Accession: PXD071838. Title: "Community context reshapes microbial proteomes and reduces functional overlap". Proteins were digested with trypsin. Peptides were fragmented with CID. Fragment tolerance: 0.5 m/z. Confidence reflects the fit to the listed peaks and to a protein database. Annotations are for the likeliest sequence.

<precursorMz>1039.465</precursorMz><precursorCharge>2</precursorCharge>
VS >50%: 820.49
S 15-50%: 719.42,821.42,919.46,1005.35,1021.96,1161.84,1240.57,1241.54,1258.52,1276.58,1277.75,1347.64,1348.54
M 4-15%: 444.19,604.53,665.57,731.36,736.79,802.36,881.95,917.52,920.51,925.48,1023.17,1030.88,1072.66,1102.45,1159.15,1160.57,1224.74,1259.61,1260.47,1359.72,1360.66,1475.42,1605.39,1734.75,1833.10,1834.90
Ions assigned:
- 604.53: y5
- 719.42: y6 +D
- 820.49: y7 +T
- 919.46: y8 +V
- 1161.84: y10 +EL
- 1276.58: y11 +D
- 1347.64: y12 +A
- 731.36: b8
- 917.52: b10 +AD
- 1258.52: b13 +ELV
- 1359.72: b14 +T
- 665.57: y12-18^2
- 1240.57: b13-18
- 1030.88: parent-18^2
- 821.42: y7 iso1
- 920.51: y8 iso1
- 1241.54: b13-18 iso1
- 1259.61: b13 iso1
- 1277.75: y11 iso1
- 1348.54: y12 iso1
- 1360.66: b14 iso1
Proposed sequence: GSAEEGSLADELVTDNEDAR (highly likely)
Modifications: none; Formula: C82H132N24O39; Share of listed intensity explained: 69%; Species: Butyrivibrio fibrisolvens; Order not shown by the fragments: G1-L8, E11-L12, N16-R20